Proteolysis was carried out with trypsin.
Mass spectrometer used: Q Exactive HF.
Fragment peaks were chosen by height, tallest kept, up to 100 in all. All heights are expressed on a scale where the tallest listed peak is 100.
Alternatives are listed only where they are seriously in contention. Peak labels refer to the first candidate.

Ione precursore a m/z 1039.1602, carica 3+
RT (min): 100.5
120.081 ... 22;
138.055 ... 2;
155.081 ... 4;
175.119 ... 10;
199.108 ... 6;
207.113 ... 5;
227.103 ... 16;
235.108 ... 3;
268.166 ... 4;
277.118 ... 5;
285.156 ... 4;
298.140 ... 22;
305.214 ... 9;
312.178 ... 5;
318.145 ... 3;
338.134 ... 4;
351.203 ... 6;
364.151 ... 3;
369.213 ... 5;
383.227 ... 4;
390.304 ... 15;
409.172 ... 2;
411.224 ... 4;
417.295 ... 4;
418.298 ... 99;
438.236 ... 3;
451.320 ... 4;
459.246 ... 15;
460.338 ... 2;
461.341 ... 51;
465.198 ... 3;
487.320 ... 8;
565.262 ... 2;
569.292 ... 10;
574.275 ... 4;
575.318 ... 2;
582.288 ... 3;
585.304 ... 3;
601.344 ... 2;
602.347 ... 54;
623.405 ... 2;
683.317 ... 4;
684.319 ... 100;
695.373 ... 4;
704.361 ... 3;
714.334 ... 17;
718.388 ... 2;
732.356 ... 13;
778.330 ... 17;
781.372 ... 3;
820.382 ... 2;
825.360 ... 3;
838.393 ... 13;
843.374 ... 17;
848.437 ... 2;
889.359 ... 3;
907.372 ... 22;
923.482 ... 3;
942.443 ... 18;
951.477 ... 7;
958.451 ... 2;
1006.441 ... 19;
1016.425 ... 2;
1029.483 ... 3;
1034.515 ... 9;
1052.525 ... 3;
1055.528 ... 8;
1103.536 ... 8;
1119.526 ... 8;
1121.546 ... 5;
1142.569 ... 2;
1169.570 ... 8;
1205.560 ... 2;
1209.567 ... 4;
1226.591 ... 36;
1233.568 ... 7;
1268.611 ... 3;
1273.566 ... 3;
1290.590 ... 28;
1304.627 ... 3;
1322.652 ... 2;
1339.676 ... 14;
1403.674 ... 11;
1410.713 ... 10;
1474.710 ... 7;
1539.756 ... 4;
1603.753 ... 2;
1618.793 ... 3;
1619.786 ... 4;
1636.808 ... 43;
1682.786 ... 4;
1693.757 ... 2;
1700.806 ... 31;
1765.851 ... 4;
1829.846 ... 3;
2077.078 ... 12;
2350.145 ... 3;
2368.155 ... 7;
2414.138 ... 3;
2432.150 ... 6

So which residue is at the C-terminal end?
Residue: arginine (R).

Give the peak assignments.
{"y1 +R": 175.12, "y2 +H": 312.18, "y3 +F": 459.25, "y4 +D": 574.28, "y6 +GM(+15.99)": 778.33, "y7 +E": 907.37, "y8 +V": 1006.44, "y9 +L": 1119.53, "y10 +N": 1233.57, "y11 +G": 1290.59, "y12 +L": 1403.67, "y13 +A": 1474.71, "y14 +E": 1603.75, "y15 +P": 1700.81, "y16 +E": 1829.85, "y22": 2432.15, "b1 +(+304.21)-I": 418.30, "b2 +C(+47.98)": 569.29, "b3 +D": 684.32, "b4 +P": 781.37, "b5 +G": 838.39, "b6 +L": 951.48, "b7 +T": 1052.53, "y6-CH4SO": 714.33, "y7-CH4SO": 843.37, "y7-H2O": 889.36, "y8-CH4SO": 942.44, "y9-CH4SO": 1055.53, "y10-CH4SO": 1169.57, "y11-CH4SO": 1226.59, "y11-NH3": 1273.57, "y12-CH4SO": 1339.68, "y13-CH4SO": 1410.71, "y14-CH4SO": 1539.76, "y15-CH4SO": 1636.81, "y15-H2O": 1682.79, "y16-CH4SO": 1765.85, "y22-CH4SO": 2368.16, "y22-H2O": 2414.14, "b5-H2O": 820.38, "b7-H2O": 1034.52, "b8-H2O": 1121.55, "b9-H2O": 1268.61, "a1": 390.30, "a6": 923.48, "int PG": 155.08, "int EP-CO": 199.11, "int SF-CO": 207.11, "int EP": 227.10, "int SF": 235.11, "int PGL": 268.17, "int FE": 277.12, "int LGN": 285.16, "int PEA": 298.14, "int SFE": 364.15, "int PGLT": 369.21, "int PEAL": 411.22, "int TSFE": 465.20, "int PEALGN": 582.29, "Imm-F": 120.08, "tag ion": 305.21}

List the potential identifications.
(+304.21)-IC(+47.98)DPGLTSFEPEALGNLVEGM(+15.99)DFHR
Estimated probability: 90%